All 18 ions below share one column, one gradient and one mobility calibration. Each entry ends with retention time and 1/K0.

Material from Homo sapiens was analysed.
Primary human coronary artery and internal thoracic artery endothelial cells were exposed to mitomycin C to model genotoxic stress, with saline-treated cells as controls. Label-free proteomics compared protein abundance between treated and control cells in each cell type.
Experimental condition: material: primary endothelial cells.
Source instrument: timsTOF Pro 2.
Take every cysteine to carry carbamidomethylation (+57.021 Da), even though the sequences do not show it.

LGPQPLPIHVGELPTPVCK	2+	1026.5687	48.1	1.234
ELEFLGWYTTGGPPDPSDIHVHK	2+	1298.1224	51.7	1.403
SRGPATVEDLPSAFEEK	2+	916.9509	31.9	1.131
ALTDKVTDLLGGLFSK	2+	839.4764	60.6	1.116
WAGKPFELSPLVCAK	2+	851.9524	43.9	1.122
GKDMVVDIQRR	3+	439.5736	12.7	0.763
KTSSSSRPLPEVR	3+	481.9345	9.4	0.849
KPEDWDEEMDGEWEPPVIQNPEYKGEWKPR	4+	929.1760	44.1	1.083
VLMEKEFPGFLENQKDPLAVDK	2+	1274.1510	46.9	1.388
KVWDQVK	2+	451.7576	10.7	0.796
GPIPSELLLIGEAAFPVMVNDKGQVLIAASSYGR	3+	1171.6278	63.1	1.226
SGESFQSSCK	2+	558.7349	7.1	0.878
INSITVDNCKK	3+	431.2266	10.0	0.760
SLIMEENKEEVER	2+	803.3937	16.7	1.104
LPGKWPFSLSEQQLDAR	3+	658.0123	47.1	0.876
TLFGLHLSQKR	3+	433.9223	26.0	0.754
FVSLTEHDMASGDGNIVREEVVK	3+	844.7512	33.8	1.107
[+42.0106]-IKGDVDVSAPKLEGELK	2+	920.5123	43.1	1.186